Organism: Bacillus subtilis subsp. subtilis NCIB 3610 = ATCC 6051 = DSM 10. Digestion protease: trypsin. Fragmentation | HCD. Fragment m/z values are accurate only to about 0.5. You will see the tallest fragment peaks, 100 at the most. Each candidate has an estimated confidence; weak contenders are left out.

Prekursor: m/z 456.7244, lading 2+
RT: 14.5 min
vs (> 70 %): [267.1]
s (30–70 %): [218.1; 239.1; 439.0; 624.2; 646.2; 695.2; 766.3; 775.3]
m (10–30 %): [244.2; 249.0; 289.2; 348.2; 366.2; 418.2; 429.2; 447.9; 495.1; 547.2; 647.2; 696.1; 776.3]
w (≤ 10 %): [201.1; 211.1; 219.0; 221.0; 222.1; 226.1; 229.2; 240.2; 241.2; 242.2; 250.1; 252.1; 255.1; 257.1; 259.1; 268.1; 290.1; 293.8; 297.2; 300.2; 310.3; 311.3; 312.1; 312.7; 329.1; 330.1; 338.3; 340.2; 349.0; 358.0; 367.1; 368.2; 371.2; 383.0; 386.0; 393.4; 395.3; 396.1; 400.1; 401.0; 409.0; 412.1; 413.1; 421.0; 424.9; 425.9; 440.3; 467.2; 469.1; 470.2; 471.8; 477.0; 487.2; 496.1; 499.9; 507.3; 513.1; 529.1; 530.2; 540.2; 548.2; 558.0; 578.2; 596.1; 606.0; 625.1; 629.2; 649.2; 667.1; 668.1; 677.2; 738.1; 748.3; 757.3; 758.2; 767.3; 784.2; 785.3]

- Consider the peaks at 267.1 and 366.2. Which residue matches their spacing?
  That is a gap of 99.1, so it matches valine (V) (residue mass 99.1).

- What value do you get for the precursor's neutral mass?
  It is 911.434 Da, since (m/z − 1.00728) × 2 gives that value.

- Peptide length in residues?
  8 residues long.

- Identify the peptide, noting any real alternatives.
  HEVEEAAK - 99%

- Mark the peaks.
  b2: 267.1
y7: 775.3
y6: 646.2
b6: 695.2
b5: 624.2
y2: 218.1
a2: 239.1
b7: 766.3
b3: 366.2
y3: 289.2
y7 13C: 776.3
y6 13C: 647.2
b3-18 or b6(2+): 348.2
b2-18: 249.0
b4: 495.1
p-18(2+): 447.9
b6 13C: 696.1
y4: 418.2
y5: 547.2
b7 13C: 767.3
y4-18: 400.1
b5 13C: 625.1
y7-18: 757.3
b7-18: 748.3
b3 13C: 367.1
y5-17: 530.2
b4 13C: 496.1
y6-17: 629.2
y5 13C: 548.2

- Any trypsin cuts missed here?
  Zero missed sites.

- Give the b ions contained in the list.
  b2, b3, b4, b5, b6 and b7.

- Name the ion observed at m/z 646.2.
  m/z 646.2 corresponds to y6, i.e. the last 6 residues (VEEAAK), charge 1+.

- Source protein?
  Flavohemoprotein (hmp, P49852), residues 306 to 313.